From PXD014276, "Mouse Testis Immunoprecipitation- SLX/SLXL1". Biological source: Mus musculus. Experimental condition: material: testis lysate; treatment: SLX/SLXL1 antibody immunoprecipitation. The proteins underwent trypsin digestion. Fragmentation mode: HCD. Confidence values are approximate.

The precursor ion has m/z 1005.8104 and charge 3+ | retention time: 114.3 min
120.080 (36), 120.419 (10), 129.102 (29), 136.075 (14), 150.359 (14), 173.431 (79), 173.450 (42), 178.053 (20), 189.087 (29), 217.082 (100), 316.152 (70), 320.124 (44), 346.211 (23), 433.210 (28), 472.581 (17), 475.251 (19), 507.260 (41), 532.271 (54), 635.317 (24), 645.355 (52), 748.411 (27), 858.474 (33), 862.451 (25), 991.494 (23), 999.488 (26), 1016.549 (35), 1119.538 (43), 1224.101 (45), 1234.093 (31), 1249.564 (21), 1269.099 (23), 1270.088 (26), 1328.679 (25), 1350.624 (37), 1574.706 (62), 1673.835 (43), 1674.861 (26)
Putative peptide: SEVYAEEENYKPLLTEEENLQC[Carbamidomethyl]ISK - 90%
Modified residues: carbamidomethylation on C22 | Molecular formula: C130H203N31O49S | Error: +0.9 ppm | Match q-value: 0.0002 | Source protein: Serine/threonine-protein kinase Nek1 (Nek1, P51954) | Protein positions: 786-810 | Species: Mus musculus | Measured neutral mass: 3014.409 Da
Marked peaks: 507.260 = y4+; 635.317 = y5+; 748.411 = y6+; 862.451 = y7+; 991.494 = y8+; 1249.564 = y10+; 1350.624 = y11+; 1673.835 = y14+; 1269.099 = y21++; 217.082 = b2+; 316.152 = b3+; 129.102 = y1-H2O+; 189.087 = a2+; 136.075 = Imm-Y